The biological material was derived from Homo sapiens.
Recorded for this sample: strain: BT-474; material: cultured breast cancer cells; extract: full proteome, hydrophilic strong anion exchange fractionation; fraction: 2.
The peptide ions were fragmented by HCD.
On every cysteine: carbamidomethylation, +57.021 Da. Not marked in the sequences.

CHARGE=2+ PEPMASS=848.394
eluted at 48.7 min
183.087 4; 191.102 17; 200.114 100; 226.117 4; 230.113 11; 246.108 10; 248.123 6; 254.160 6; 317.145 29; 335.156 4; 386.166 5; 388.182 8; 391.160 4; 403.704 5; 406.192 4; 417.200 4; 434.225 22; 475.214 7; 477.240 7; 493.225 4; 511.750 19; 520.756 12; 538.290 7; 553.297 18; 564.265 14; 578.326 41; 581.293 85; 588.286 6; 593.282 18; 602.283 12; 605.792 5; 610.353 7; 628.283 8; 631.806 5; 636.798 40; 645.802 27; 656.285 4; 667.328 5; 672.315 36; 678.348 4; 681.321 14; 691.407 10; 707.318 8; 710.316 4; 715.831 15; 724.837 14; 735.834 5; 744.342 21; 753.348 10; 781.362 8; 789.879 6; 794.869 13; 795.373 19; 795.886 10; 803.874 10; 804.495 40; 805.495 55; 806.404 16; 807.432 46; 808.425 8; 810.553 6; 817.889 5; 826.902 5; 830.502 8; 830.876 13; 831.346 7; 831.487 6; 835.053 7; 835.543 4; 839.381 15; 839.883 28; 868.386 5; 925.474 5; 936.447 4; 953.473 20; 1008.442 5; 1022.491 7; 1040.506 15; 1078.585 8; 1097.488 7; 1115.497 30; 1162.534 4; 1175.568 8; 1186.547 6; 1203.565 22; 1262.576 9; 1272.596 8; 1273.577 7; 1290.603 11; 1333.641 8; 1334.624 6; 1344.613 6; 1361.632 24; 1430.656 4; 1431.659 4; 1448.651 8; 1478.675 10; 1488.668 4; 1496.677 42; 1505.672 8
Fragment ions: {"y(2) +TA": 191.10, "y(3) +G": 248.12, "y(4) +S": 335.16, "y(5) +A": 406.19, "y(6) +S": 493.23, "y(7) +Y": 656.29, "y(11)": 1115.50, "y(12) +F": 1262.58, "y(14) +PH": 1496.68, "b(1) +[Carbamyl]-R": 200.11, "b(3) +PH": 434.23, "b(4) +F": 581.29, "b(5) +P": 678.35, "b(6) +Q": 806.40, "b(7) +F": 953.47, "b(7)^2": 477.24, "b(8) +S": 1040.51, "b(8)^2": 520.76, "b(9) +Y": 1203.57, "b(9)^2": 602.28, "b(10) +S": 1290.60, "b(10)^2": 645.80, "b(11) +A": 1361.63, "b(11)^2": 681.32, "b(12)^2 +S": 724.84, "b(13)^2 +G": 753.35, "b(14)^2 +T": 803.87, "y(3)-H2O": 230.11, "y(4)-H2O": 317.15, "y(5)-H2O": 388.18, "y(6)-H2O": 475.21, "y(11)-H2O": 1097.49, "y(14)-H2O": 1478.68, "b(3)-NH3": 417.20, "b(4)-NH3": 564.27, "b(7)-NH3": 936.45, "b(8)-H2O": 1022.49, "b(8)-H2O^2": 511.75, "b(9)-NH3": 1186.55, "b(9)-H2O^2": 593.28, "b(10)-H2O": 1272.60, "b(10)-NH3": 1273.58, "b(10)-H2O^2": 636.80, "b(11)-NH3": 1344.61, "b(11)-H2O^2": 672.32, "b(12)-H2O": 1430.66, "b(12)-H2O^2": 715.83, "b(13)-NH3": 1488.67, "b(13)-H2O^2": 744.34, "b(14)-H2O^2": 794.87, "a(4)": 553.30, "a(7)": 925.47, "a(9)": 1175.57, "a(11)": 1333.64, "prec-NH3^2": 839.88, "internal-PQ": 226.12, "internal-SAS": 246.11, "internal-PQFSYS": 710.32, "b(14)-H2O^2 M+1": 795.37, "b(12)-H2O M+1": 1431.66}
Top candidate: [Carbamyl]-RPHFPQFSYSASGTA, near certain
Modifications: carbamylation on the N-terminus; Chemical formula: C76H106N22O23; Theoretical neutral mass: 1694.7801 Da; Matched intensity: 69%; Bond coverage: 13 of 14; Species: Homo sapiens; Measured neutral mass: 1694.773 Da